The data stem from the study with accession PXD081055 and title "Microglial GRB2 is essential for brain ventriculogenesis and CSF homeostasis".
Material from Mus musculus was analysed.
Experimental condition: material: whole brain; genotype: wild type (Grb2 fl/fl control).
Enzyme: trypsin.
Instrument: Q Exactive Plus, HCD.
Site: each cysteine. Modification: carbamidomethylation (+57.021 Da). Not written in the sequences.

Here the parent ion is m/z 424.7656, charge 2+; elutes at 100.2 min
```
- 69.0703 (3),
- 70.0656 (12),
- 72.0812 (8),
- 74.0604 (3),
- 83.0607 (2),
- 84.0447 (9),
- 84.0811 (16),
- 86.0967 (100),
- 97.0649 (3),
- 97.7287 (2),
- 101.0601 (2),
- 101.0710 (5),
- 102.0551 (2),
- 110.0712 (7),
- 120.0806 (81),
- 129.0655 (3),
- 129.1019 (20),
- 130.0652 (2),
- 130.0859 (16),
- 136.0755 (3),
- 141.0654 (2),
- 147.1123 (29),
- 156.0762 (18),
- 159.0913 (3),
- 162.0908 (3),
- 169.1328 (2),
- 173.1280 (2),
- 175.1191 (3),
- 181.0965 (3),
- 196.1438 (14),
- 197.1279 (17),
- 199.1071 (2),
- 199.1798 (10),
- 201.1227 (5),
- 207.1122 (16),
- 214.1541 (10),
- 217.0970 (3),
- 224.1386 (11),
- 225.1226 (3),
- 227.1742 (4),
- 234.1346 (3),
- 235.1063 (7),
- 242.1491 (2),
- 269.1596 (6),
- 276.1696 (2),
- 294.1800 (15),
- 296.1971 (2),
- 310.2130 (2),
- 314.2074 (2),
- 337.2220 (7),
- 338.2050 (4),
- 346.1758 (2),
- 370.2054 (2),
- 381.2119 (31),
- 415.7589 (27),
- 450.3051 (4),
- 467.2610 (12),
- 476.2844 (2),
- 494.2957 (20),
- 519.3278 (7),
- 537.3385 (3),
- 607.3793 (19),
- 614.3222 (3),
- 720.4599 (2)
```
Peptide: QLLLSFK (probable, 95%)
PTMs: none
Elemental formula: C41H69N9O10
Calculated mass: 847.5167 Da
Mass error: -0.1 ppm
Explained intensity: 76%
Bond coverage: 6 of 6
Ions assigned:
imm(Q-NH3)	84.04
imm(K-NH3)	84.08
imm(L/I)	86.10
a1	101.07
imm(F)	120.08
y1-H2O	129.10
y1-NH3	130.09
y1	147.11
int(LS-CO)	173.13
int(LL-CO)	199.18
int(LS)	201.12
int(SF-CO)	207.11
a2	214.15
int(SF-H2O)	217.10
b2-H2O	224.14
b2-NH3	225.12
int(LL)	227.17
int(SF)	235.11
b2	242.15
y2-H2O	276.17
y2	294.18
int(LLS-H2O)	296.20
int(LLS)	314.21
b3-H2O	337.22
b3-NH3	338.21
y3	381.21
precursor-H2O 2+	415.76
b4-H2O	450.31
y4-H2O	476.28
y4	494.30
b5-H2O	537.34
y5	607.38
y6	720.46